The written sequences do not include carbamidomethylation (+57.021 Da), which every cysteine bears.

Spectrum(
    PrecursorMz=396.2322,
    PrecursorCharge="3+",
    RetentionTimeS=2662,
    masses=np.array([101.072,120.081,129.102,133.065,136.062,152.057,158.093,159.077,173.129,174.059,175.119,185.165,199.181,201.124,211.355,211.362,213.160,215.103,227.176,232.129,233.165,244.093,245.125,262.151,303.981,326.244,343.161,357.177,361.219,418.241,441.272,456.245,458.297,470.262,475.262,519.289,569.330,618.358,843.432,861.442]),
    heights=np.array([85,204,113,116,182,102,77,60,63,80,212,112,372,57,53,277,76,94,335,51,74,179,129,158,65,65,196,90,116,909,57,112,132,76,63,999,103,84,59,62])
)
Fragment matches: {"175.119": "y1", "262.151": "y2", "361.219": "y3", "418.241": "y4", "519.289": "y5", "618.358": "y6", "861.442": "y8", "227.176": "b2", "326.244": "b3", "441.272": "b4", "569.330": "b5", "158.093": "y1-NH3", "245.125": "y2-NH3", "843.432": "y8-H2O", "199.181": "a2", "159.077": "int TG", "173.129": "int VT-CO", "185.165": "int LV-CO", "201.124": "int VT", "213.160": "int LV", "215.103": "int VD", "244.093": "int DQ", "343.161": "int VDQ", "456.245": "int LVDQ", "101.072": "Q immonium"}
Putative peptide: ILVDQVTGVSR (prob. 0.99)
Modifications: none
Theoretical neutral mass: 1185.6717 Da
Precursor error: +2.6 ppm
Intensity explained: 74%
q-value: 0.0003
Organism: Mus musculus
Residues the ladder does not order: none

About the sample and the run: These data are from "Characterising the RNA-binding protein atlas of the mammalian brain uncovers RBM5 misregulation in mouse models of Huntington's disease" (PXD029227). The sample analysed here came from Mus musculus. Experimental condition: material: brain hemisphere dissociated cells; genotype: wild type (R6/2 littermate); treatment: UV cross-linked (254 nm); extract: oligo(dT) pull-down of RNA-bound peptides; method: Q Exactive HF, C18 nanoLC, DDA. Digest: trypsin. Acquired with HCD fragmentation.